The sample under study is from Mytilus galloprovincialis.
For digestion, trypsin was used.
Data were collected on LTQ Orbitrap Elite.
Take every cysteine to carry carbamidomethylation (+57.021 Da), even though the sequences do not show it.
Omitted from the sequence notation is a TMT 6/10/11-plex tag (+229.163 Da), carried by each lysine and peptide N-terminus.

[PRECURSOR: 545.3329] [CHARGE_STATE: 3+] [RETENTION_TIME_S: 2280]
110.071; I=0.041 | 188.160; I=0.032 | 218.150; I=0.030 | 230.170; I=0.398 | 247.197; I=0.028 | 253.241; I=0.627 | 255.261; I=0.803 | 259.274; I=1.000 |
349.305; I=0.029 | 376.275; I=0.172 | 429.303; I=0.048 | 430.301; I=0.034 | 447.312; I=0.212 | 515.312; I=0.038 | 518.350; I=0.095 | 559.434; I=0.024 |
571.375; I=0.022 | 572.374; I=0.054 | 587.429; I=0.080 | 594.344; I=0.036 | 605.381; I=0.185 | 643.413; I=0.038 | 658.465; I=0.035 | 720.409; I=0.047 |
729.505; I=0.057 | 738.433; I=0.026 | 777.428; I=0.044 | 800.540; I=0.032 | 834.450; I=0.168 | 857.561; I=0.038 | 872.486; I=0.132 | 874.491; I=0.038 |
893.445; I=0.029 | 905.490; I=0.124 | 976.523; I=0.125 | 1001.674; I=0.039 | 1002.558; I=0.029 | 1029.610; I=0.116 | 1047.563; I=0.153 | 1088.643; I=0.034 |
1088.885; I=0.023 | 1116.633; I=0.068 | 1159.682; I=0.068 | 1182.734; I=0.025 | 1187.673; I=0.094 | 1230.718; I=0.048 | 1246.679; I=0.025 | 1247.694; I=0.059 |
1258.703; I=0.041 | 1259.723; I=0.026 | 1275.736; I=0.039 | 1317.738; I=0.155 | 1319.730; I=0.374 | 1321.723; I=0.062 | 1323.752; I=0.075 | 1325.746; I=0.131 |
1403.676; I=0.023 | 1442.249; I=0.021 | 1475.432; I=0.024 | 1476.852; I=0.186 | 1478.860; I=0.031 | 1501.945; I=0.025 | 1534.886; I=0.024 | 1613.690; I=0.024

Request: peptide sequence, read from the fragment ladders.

The neutral mass is 1632.977 Da for the 3+ precursor at m/z 545.3329.

y ladder (C-terminus first), start = water + proton (19.018):
y1 376.275: +357.257 = K(+229.16)
y2 447.312: +71.037 = A
y3 518.350: +71.038 = A
y4 605.381: +87.031 = S
y5 720.409: +115.028 = D
y6 777.428: +57.019 = G
y7 834.450: +57.022 = G
y8 905.490: +71.040 = A
y9 976.523: +71.033 = A
y10 1047.563: +71.040 = A
End of the y ladder to MH+: 586.42 = K(+229.16) with the terminal +229.16

b ladder, starting at 1.007 for a proton, read from the N-terminus:
b1 587.429: +586.422 = K(+229.16) with the terminal +229.16
b2 658.465: +71.036 = A
b3 729.505: +71.040 = A
b4 800.540: +71.035 = A
b5 857.561: +57.021 = G
b7 1029.610: +172.049 = a gap that fits D + G (order open)
b8 1116.633: +87.023 = S
b9 1187.673: +71.040 = A
b10 1258.703: +71.030 = A
From the last b ion to the whole peptide (MH+ - H2O): 357.27 = K(+229.16)

Answer: the peptide is KAAAGGDSAAK, with calculated mass 1632.977 Da.

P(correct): 99%
Fragment annotation: 230.17 [tag ion], 376.28 [y1], 429.30 [y2-H2O], 447.31 [y2], 515.31 [b7²⁺], 518.35 [y3], 559.43 [a1], 587.43 [b1], 594.34 [b9²⁺], 605.38 [y4], 658.47 [b2], 720.41 [y5], 729.51 [b3], 777.43 [y6], 800.54 [b4], 834.45 [y7], 857.56 [b5], 905.49 [y8], 976.52 [y9], 1029.61 [b7], 1047.56 [y10], 1088.64 [a8], 1116.63 [b8], 1159.68 [a9], 1187.67 [b9], 1230.72 [a10], 1258.70 [b10]